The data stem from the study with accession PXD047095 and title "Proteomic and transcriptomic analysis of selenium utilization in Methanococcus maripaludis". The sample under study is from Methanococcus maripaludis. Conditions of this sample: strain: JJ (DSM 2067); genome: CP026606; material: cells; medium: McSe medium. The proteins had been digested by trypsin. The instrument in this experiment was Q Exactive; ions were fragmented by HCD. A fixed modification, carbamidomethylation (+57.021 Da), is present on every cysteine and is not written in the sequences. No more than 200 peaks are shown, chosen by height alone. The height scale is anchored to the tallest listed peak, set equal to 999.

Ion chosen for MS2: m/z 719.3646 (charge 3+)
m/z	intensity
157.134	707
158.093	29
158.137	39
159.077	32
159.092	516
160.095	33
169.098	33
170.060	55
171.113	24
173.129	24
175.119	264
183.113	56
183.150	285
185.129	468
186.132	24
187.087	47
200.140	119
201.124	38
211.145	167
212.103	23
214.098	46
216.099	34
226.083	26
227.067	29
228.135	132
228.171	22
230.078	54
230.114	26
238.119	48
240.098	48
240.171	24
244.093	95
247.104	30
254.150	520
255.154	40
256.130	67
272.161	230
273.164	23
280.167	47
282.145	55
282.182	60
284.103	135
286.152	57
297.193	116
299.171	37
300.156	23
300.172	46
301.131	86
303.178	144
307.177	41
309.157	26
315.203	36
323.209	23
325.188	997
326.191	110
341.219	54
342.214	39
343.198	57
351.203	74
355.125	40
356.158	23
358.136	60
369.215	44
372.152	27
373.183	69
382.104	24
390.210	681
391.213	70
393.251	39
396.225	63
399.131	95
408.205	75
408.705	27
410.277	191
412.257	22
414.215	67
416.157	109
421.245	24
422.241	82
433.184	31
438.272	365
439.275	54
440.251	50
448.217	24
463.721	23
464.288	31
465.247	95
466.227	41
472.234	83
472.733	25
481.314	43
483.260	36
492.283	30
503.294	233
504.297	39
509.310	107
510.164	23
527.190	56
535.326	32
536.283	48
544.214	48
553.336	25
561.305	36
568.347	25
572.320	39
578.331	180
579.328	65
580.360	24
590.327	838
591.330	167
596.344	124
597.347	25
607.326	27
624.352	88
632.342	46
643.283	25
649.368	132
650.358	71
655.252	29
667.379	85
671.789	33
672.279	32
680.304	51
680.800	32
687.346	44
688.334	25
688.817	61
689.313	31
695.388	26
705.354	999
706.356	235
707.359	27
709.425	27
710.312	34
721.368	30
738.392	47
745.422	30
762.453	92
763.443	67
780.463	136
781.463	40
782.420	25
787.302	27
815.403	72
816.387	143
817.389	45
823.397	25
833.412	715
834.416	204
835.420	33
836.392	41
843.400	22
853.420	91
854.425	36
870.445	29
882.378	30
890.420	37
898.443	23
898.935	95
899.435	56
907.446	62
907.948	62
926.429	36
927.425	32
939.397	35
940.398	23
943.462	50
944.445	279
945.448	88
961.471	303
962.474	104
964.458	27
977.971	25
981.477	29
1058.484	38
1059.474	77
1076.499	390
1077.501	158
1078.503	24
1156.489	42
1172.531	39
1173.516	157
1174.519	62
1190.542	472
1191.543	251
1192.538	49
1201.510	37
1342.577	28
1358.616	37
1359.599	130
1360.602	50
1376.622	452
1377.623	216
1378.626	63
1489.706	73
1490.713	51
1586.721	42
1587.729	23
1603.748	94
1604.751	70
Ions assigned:
175.12: y1
303.18: y2
390.21: y3
503.29: y4
590.33: y5
705.35: y6
833.41: y7
961.47: y8
1076.50: y9
1190.54: y10
1376.62: y11
688.82: y11²⁺
1489.71: y12
1603.75: y13
907.45: y15²⁺
185.13: b2
272.16: b3
343.20: b4
440.25: b5
553.34: b6
667.38: b7
780.46: b8
158.09: y1-NH3
286.15: y2-NH3
373.18: y3-NH3
572.32: y5-H2O
687.35: y6-H2O
688.33: y6-NH3
815.40: y7-H2O
816.39: y7-NH3
408.21: y7-H2O²⁺
943.46: y8-H2O
944.45: y8-NH3
472.23: y8-H2O²⁺
1058.48: y9-H2O
1059.47: y9-NH3
1172.53: y10-H2O
1173.52: y10-NH3
1358.62: y11-H2O
1359.60: y11-NH3
680.30: y11-NH3²⁺
1586.72: y13-NH3
898.44: y15-H2O²⁺
898.94: y15-NH3²⁺
977.97: y17-NH3²⁺
254.15: b3-H2O
325.19: b4-H2O
422.24: b5-H2O
535.33: b6-H2O
649.37: b7-H2O
650.36: b7-NH3
762.45: b8-H2O
763.44: b8-NH3
157.13: a2
315.20: a4
412.26: a5
159.08: internal SA
169.10: internal AP
173.13: internal LS-CO
183.11: internal LS-H2O
183.15: internal PI-CO
200.14: internal IN-CO
201.12: internal LS
211.15: internal PI
216.10: internal SQ
228.14: internal IN
230.08: internal ND
238.12: internal SAP-H2O
244.09: internal DQ
256.13: internal SAP
282.18: internal API
300.17: internal IW
301.13: internal WN
341.22: internal INI
358.14: internal NDQ
369.22: internal LSAP
372.15: internal DQQ
396.23: internal APIN
414.22: internal NIW
416.16: internal WND
438.27: internal PINI
544.21: internal WNDQ
624.35: internal PINIW
738.39: internal PINIWN
159.09: imm(W)
158.14: a2 M+1
160.10: imm(W) M+1
186.13: b2 M+1
255.15: b3-H2O M+1
273.16: b3 M+1
326.19: b4-H2O M+1
391.21: y3 M+1
408.71: y7-H2O²⁺ M+1
439.28: internal PINI M+1
472.73: y8-H2O²⁺ M+1
504.30: y4 M+1
591.33: y5 M+1
680.80: y11-NH3²⁺ M+1
689.31: y11²⁺ M+1
706.36: y6 M+1
707.36: y6 M+2
781.46: b8 M+1
817.39: y7-NH3 M+1
834.42: y7 M+1
835.42: y7 M+2
899.44: y15-NH3²⁺ M+1
907.95: y15²⁺ M+1
945.45: y8-NH3 M+1
962.47: y8 M+1
1077.50: y9 M+1
1078.50: y9 M+2
1174.52: y10-NH3 M+1
1191.54: y10 M+1
1192.54: y10 M+2
1360.60: y11-NH3 M+1
1377.62: y11 M+1
1378.63: y11 M+2
1490.71: y12 M+1
1587.73: y13-NH3 M+1
1604.75: y13 M+1
First choice: ALSAPINIWNDQQDSLSQR [very strong, 99%]
Mods: none
Elemental formula: C92H146N28O32
Monoisotopic mass: 2155.0658 Da
Order taken from the database: A1-L2